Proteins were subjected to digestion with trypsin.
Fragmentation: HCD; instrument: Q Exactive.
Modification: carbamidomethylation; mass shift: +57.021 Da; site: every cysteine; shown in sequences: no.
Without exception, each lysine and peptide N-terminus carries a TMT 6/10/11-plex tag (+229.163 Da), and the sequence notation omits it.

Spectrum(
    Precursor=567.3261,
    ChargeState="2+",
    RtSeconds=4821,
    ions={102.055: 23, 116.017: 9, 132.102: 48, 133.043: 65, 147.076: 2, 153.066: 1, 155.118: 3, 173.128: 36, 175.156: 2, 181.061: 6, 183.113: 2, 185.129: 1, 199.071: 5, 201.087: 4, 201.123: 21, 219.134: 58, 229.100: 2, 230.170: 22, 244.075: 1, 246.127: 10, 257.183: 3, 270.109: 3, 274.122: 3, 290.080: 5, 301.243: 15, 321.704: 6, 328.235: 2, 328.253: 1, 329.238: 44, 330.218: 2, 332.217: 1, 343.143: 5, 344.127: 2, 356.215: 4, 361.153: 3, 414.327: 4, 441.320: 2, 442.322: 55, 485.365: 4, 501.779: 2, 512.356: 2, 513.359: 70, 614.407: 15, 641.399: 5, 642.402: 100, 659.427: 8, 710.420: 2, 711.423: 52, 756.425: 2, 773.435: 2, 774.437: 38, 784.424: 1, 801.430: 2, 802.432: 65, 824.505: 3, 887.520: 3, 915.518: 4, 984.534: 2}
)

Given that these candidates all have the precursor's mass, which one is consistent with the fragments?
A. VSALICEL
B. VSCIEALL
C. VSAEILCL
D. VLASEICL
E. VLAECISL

E (VLAECISL).

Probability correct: 0.99
Peak assignments:
Imm-E: 102.055
y1: 132.102
Imm-C(cam): 133.043
internal-LA: 185.129
internal-AE: 201.087
y2-H2O: 201.123
y2: 219.134
whole tag: 230.170
internal-CI-CO: 246.127
internal-CI: 274.122
internal-EC: 290.080
a1: 301.243
b1: 329.238
y3: 332.217
internal-CIS-H2O: 343.143
internal-CIS: 361.153
a2: 414.327
b2: 442.322
a3: 485.365
b3: 513.359
a4: 614.407
b4: 642.402
a5: 774.437
b5-H2O: 784.424
b5: 802.432
a6: 887.520
b6: 915.518
b7-H2O: 984.534